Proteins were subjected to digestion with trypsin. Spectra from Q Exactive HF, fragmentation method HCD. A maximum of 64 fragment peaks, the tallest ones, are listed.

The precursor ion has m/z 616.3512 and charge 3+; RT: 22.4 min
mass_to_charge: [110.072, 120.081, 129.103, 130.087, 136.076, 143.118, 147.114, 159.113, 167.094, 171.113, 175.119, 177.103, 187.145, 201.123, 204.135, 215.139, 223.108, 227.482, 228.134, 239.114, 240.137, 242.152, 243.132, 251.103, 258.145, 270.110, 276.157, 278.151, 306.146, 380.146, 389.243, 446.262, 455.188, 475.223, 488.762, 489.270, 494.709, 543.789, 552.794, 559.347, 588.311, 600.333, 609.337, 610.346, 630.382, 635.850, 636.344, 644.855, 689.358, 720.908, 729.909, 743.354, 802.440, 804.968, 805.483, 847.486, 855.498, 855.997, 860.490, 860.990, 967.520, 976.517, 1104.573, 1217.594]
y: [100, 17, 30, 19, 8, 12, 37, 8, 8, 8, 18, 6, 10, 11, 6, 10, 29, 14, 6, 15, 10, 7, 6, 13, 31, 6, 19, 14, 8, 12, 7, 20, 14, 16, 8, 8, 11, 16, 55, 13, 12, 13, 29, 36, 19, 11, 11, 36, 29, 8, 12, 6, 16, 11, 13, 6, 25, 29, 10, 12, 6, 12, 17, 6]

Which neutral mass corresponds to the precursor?
1846.032 Da, calculated as (m/z − 1.00728) × 3.

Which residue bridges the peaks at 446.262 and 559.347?
Delta = 113.085; match: leucine or isoleucine (L/I) (residue mass 113.084).

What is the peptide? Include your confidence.
HTLRPELEQIALGLEK, probability 99%

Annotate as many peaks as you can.
immonium H (110.07), y1-H2O (129.10), y1-NH3 (130.09), internal LG-CO (143.12), y1 (147.11), internal LG (171.11), internal TL-CO (187.15), internal TL (215.14), b2 (239.11), internal QI (242.15), internal EL (243.13), y2-H2O (258.15), y2 (276.16), y3 (389.24), y4 (446.26), b8²⁺ (488.76), b9-H2O²⁺ (543.79), b9²⁺ (552.79), y5 (559.35), b10-H2O²⁺ (600.33), b10²⁺ (609.34), precursor-H2O³⁺ (610.35), y6 (630.38), b11-H2O²⁺ (635.85), b11-NH3²⁺ (636.34), b11²⁺ (644.86), b13-H2O²⁺ (720.91), b13²⁺ (729.91), y14²⁺ (804.97), b7 (847.49), y15²⁺ (855.50), y15²⁺ M+1 (856.00), b8 (976.52), b9 (1104.57)

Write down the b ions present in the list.
b2, b7, b8, b9, b10, b11 and b13.

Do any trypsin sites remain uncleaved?
No.

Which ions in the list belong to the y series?
y1, y2, y3, y4, y5, y6, y14 and y15.

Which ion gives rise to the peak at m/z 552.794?
The identity of the m/z 552.794 peak is b9²⁺: the first 9 residues (HTLRPELEQ), charge 2+.